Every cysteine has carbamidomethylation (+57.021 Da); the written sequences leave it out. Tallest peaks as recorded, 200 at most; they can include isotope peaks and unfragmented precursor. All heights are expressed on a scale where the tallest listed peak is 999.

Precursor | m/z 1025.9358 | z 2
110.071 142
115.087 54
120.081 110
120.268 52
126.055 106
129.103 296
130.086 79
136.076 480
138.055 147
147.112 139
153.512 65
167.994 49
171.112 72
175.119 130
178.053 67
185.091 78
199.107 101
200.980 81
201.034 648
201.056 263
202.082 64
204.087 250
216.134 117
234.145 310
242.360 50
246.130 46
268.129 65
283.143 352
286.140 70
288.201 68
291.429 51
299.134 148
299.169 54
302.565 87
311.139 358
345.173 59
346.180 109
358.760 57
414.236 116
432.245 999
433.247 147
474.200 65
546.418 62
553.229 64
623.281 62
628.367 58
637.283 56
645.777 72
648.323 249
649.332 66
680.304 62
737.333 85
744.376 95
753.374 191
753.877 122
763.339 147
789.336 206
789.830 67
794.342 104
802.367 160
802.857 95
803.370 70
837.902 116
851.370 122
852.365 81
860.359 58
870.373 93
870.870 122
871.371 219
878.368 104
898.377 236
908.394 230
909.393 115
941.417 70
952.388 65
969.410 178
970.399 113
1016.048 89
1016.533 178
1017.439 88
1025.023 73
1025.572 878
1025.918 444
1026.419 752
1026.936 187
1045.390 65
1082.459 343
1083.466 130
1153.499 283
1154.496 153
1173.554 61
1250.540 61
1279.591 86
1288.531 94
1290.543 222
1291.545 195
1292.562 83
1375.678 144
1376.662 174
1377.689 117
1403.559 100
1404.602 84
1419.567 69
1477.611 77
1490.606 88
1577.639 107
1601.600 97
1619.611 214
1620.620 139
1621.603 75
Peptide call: FYYTGEHAGFDDSEPTSK - confident, 99%
Intensity explained: 49%
Bond coverage: 13 of 17
Neutral mass: 2049.857 Da
Order taken from the database: T4-E6, G9-F10, P15-T16
Matched peaks: 110.071: Imm-H; 120.081: Imm-F; 129.103: y1-H2O+; 130.086: y1-NH3+; 136.076: Imm-Y; 147.112: y1+; 171.112: PT-CO internal; 199.107: PT internal; 216.134: y2-H2O+; 234.145: y2+; 268.129: PTS-H2O internal; 283.143: a2+; 286.140: PTS internal; 311.139: b2+; 414.236: y4-H2O+; 432.245: y4+; 433.247: y4+ isotope; 474.200: b3+; 645.777: y12++; 648.323: y6+; 649.332: y6+ isotope; 763.339: y7+; 789.336: y15++; 860.359: y8-H2O+; 870.373: a7+; 870.870: y16++; 871.371: y16++ isotope; 878.368: y8+; 898.377: b7+; 941.417: a8+; 952.388: y17++; 969.410: b8+; 1017.439: parent-NH3++; 1082.459: y10+; 1083.466: y10+ isotope; 1153.499: y11+; 1154.496: y11+ isotope; 1288.531: b11+; 1290.543: y12+; 1291.545: y12+ isotope; 1403.559: b12+; 1490.606: b13+; 1577.639: y15+; 1601.600: b14-H2O+; 1619.611: b14+; 1620.620: b14+ isotope

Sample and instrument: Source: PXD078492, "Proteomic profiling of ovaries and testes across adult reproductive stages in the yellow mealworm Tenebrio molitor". Organism(s): Tenebrio molitor. Conditions of this sample: material: ovary; time: 1 days post-eclosion. For digestion, trypsin was used. These are HCD spectra acquired on Q Exactive HF.